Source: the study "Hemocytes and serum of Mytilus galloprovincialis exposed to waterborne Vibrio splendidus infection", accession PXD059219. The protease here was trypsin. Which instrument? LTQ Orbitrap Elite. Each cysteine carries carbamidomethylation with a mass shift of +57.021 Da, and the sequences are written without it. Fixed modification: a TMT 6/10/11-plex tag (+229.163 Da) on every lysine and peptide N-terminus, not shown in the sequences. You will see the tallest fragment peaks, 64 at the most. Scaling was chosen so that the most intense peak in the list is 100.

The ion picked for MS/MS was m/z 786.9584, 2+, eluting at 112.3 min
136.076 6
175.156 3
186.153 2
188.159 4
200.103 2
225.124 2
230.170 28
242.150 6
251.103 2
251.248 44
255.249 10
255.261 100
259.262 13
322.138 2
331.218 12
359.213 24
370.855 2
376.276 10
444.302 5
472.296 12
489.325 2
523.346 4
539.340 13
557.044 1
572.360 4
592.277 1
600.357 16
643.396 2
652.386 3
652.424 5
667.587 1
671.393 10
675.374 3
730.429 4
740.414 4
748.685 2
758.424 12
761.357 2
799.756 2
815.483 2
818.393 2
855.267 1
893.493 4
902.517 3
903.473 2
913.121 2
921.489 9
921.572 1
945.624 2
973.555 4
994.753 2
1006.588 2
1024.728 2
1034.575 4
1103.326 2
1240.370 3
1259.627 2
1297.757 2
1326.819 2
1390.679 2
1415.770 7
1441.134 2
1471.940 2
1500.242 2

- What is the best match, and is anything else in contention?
  ELQASYIYK
Conf.: very strong, 99%

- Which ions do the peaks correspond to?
  intact tag (230.17) | b(1) (359.21) | b(3) (600.36) | y(2) (539.34) | b(5) (758.42) | b(2) (472.30) | a(1) (331.22) | y(1) (376.28) | b(4) (671.39) | b(6) (921.49) | immonium Y (136.08) | y(3) (652.42) | a(2) (444.30) | b(7) (1034.58) | a(5) (730.43) | a(3) (572.36) | b(5)-H2O (740.41) | y(6) (973.56) | a(6) (893.49) | y(5) (902.52) | b(6)-H2O (903.47) | a(4) (643.40) | y(4) (815.48) | internal ASY (322.14)